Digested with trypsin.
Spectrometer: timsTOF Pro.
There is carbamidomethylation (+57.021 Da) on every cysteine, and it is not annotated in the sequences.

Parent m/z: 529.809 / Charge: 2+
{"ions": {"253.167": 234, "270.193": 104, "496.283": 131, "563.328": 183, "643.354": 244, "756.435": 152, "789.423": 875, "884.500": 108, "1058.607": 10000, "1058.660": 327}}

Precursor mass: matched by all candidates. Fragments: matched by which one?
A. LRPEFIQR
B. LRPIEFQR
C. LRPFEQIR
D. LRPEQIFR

Option A. Matches among the b and y ions: 7 for A, 4 for B, 4 for C and 5 for D.

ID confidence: 99%
Peaks accounted for:
y4: 563.328
y6: 789.423
b2: 270.193
b4: 496.283
b5: 643.354
b6: 756.435
b7: 884.500
b2-NH3: 253.167
p: 1058.607